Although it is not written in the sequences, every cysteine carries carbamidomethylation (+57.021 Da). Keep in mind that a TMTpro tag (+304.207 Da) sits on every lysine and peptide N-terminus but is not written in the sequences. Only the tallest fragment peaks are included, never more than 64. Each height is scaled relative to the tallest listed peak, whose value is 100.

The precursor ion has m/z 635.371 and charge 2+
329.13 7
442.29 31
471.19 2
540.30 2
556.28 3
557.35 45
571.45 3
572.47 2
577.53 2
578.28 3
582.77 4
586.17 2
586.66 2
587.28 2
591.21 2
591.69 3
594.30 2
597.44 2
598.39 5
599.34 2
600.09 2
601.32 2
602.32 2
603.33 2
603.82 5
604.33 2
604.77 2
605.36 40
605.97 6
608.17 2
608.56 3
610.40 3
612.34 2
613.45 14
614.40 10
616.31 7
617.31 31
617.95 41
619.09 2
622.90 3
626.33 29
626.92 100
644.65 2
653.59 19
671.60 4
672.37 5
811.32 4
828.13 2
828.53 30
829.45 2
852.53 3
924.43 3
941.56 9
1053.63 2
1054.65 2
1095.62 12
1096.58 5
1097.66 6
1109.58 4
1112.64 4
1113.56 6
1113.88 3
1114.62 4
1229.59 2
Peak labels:
329.13	y3
571.45	y5
672.37	y6
828.53	y7
598.39	b2
941.56	b5
1095.62	b7
924.43	b5-NH3
442.29	y4 or b1
626.33	p-H2O(2+)
599.34	b2 isotope
829.45	y7 isotope
1096.58	b7 isotope
Proposed peptide: HRTELPGR
P(correct): 98%
Theoretical neutral mass: 1268.7274 Da | Cleavages seen: 5 of 7 | Neutral mass: 1268.727 Da

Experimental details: The biological material was derived from Streptomyces formicae. Conditions of this sample: material: whole-cell biomass; medium: SFM agar; time: 5 days growth. The proteins had been digested by trypsin. Setup: Orbitrap Eclipse, CID. Fragment masses are of low resolution, good to about 0.5 m/z.